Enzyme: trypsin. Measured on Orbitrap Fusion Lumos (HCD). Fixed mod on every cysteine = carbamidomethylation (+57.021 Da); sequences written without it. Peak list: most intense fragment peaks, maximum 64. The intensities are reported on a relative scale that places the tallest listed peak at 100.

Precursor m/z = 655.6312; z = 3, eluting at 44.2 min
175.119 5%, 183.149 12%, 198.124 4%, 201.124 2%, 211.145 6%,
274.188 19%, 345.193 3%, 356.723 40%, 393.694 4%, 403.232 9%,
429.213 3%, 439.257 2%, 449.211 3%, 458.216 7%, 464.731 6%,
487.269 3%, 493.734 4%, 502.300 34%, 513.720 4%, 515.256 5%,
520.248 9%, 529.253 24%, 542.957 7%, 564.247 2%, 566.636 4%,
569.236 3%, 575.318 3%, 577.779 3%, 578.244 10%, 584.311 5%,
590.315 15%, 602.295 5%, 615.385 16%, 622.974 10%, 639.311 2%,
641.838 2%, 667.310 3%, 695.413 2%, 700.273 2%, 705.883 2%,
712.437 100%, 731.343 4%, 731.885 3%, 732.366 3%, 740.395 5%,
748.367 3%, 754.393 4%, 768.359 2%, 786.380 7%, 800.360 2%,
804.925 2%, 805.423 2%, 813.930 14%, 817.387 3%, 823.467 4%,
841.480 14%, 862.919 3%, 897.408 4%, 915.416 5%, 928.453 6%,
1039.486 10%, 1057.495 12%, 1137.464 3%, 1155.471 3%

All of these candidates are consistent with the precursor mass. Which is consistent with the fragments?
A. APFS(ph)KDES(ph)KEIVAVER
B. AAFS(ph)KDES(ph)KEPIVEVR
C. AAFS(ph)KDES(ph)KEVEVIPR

Answer: B
Number of matched b and y ions: 2 for A, 9 for B and 5 for C.

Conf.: 99%
Fragment ions: 175.119 = y1; 183.149 = PI-28 internal; 211.145 = PI internal; 274.188 = y2; 356.723 = y6^2+; 403.232 = y3; 439.257 = EPIV internal; 487.269 = b5-98; 502.300 = y4; 513.720 = b9-98^2+; 578.244 = b10-98^2+; 602.295 = b6-98; 615.385 = y5; 622.974 = precursor-98^3+; 641.838 = y11-98^2+; 695.413 = y6-17; 700.273 = b6; 705.883 = y12-98^2+; 712.437 = y6; 731.343 = b7-98; 823.467 = y7-18; 841.480 = y7; 862.919 = y14-98^2+; 1155.471 = b10-98